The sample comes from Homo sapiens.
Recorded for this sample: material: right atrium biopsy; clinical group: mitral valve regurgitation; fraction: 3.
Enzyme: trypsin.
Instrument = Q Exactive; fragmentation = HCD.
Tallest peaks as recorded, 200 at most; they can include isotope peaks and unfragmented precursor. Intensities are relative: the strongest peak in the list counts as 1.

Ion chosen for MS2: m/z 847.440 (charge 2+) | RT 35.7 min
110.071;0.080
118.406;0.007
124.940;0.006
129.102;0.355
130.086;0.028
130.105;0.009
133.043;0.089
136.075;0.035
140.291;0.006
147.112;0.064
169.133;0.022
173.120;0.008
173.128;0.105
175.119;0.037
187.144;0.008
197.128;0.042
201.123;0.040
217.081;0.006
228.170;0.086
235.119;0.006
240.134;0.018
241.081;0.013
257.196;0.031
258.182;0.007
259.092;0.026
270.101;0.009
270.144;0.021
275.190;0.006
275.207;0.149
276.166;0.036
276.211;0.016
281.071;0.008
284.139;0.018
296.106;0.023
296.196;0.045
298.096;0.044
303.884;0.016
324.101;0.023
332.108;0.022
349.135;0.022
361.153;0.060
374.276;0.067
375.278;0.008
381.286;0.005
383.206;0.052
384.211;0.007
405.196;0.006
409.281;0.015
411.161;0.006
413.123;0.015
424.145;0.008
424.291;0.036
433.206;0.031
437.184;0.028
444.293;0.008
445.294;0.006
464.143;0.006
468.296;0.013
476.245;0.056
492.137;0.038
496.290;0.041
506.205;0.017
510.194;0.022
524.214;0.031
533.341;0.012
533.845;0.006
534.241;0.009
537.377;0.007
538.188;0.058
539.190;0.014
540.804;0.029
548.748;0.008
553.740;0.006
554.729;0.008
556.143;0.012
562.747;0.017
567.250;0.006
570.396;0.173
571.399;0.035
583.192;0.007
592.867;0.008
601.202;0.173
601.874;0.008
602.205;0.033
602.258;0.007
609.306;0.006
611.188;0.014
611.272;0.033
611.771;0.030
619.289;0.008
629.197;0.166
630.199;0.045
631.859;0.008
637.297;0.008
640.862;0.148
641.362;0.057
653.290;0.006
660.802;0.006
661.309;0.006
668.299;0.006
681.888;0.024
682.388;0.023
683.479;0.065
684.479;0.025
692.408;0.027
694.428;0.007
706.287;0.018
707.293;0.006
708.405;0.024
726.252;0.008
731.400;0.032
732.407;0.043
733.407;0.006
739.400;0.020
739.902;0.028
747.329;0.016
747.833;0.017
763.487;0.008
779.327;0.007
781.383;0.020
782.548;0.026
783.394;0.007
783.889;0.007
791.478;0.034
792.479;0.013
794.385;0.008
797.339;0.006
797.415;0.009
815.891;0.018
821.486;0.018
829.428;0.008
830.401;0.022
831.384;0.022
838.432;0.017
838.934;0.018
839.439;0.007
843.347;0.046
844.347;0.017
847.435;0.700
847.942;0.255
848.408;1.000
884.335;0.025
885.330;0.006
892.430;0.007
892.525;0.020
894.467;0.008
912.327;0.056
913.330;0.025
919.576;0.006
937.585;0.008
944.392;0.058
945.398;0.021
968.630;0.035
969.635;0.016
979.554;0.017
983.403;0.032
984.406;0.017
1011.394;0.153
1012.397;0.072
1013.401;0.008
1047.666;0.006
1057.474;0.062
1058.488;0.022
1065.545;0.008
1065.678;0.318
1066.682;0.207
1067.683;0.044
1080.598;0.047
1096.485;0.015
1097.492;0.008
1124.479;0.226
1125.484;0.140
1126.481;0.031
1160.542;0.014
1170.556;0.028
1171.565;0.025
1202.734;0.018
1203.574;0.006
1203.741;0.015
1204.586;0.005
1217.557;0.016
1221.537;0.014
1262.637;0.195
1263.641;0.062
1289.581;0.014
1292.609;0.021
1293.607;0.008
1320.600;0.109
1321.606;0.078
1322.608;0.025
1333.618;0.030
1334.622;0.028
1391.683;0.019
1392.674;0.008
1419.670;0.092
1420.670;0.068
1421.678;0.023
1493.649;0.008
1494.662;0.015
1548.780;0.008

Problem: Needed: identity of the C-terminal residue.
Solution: Lysine [K].

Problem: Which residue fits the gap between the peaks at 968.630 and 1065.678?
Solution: The gap comes to 97.048. The residue that fits is proline (P), residue mass 97.053.

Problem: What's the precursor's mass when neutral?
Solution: By the relation M = (m/z − 1.00728) × 2, M is 1692.865 Da.

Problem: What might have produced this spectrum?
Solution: TDDC[Carbamidomethyl]HPWVLPVVKK (secure, 99%)

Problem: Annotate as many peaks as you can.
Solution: 147.112 y1, 275.207 y2, 374.276 y3, 570.396 y5, 683.479 y6, 782.548 y7, 968.630 y8, 1065.678 y9, 533.341 y9²⁺, 1202.734 y10, 601.874 y10²⁺, 681.888 y11²⁺, 739.400 y12²⁺, 217.081 b2, 332.108 b3, 492.137 b4, 629.197 b5, 726.252 b6, 912.327 b7, 1011.394 b8, 506.205 b8²⁺, 1124.479 b9, 562.747 b9²⁺, 1221.537 b10, 611.272 b10²⁺, 1320.600 b11, 660.802 b11²⁺, 1419.670 b12, 129.102 y1-H2O, 130.086 y1-NH3, 257.196 y2-H2O, 258.182 y2-NH3, 611.188 b5-H2O, 553.740 b9-H2O²⁺, 464.143 a4, 601.202 a5, 884.335 a7, 983.403 a8, 1096.485 a9, 1292.609 a11, 838.432 parent-H2O²⁺, 847.435 parent²⁺, 169.133 int(PV-CO), 197.128 int(PV), 228.170 int(VK), 235.119 int(HP), 270.101 int(C[Carbamidomethyl]H-CO), 284.139 int(PW), 296.196 int(PVV), 298.096 int(C[Carbamidomethyl]H), 383.206 int(PWV), 409.281 int(VLPV), 413.123 int(DC[Carbamidomethyl]H), 424.291 int(PVVK), 496.290 int(PWVL), 692.408 int(PWVLPV), 110.071 immonium H, 133.043 immonium C(cam), 130.105 y1-H2O M+1, 276.211 y2 M+1, 375.278 y3 M+1, 384.211 int(PWV) M+1, 533.845 y9²⁺ M+1, 571.399 y5 M+1, 602.205 a5 M+1, 611.771 b10²⁺ M+1, 630.199 b5 M+1, 661.309 b11²⁺ M+1, 682.388 y11²⁺ M+1, 684.479 y6 M+1, 739.902 y12²⁺ M+1, 838.934 parent-H2O²⁺ M+1, 839.439 parent-H2O²⁺ M+2, 847.942 parent²⁺ M+1, 913.330 b7 M+1, 969.635 y8 M+1, 984.406 a8 M+1, 1012.397 b8 M+1, 1013.401 b8 M+2, 1066.682 y9 M+1, 1067.683 y9 M+2, 1097.492 a9 M+1, 1125.484 b9 M+1, 1126.481 b9 M+2, 1203.741 y10 M+1, 1293.607 a11 M+1, 1321.606 b11 M+1, 1322.608 b11 M+2, 1420.670 b12 M+1, 1421.678 b12 M+2
Likely co-fragmented peptide: SLC[Carbamidomethyl]YIITHGDEKEE/2 at m/z 847.39, with 201.123 b2, 361.153 b3, 405.196 y3, 524.214 b4, 534.241 y4, 637.297 b5, 706.287 y6, 843.347 y7, 944.392 y8, 1057.474 y9, 1160.542 b10, 1170.556 y10, 1289.581 b11, 1333.618 y11, 1493.649 y12